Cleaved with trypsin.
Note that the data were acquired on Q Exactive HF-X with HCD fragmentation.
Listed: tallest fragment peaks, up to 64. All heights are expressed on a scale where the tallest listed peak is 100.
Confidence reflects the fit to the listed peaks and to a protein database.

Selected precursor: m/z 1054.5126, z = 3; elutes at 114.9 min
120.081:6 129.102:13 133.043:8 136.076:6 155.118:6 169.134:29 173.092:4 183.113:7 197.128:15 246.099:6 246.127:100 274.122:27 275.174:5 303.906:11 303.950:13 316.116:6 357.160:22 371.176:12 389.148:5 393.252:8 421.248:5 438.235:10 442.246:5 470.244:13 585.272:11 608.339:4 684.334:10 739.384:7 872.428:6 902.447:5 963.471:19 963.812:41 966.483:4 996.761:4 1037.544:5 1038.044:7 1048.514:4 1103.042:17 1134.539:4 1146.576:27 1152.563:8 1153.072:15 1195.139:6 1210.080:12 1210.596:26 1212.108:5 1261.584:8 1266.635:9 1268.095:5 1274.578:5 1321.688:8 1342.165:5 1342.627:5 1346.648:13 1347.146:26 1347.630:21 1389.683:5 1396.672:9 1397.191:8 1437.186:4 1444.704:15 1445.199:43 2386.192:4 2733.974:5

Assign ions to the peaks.
275.174 y_2, 438.235 y_3, 608.339 y_5, 739.384 y_6, 902.447 y_7, 1146.576 y_9, 1261.584 y_10, 1389.683 y_11, 966.483 y_16(2+), 1103.042 y_19(2+), 1152.563 y_20(2+), 1210.080 y_21(2+), 1266.635 y_22(2+), 1346.648 y_23(2+), 1444.704 y_25(2+), 963.471 y_25(3+), 274.122 b_2, 371.176 b_3, 470.244 b_4, 129.102 y_1-18, 133.043 a_1, 246.127 a_2, 442.246 a_4, 1048.514 parent-18(3+), 169.134 PV-28 internal, 197.128 PV internal, 357.160 PVC(cam) internal, 389.148 C(cam)ID internal, 585.272 PVC(cam)ID internal, 120.081 imm(F), 136.076 imm(Y), 963.812 y_25(3+) 13C, 1153.072 y_20(2+) 13C, 1347.146 y_23(2+) 13C, 1445.199 y_25(2+) 13C

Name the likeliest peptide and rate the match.
C(cam)LPVC(cam)IDVGTDNMALLKDPFYMGLYQK - 0.99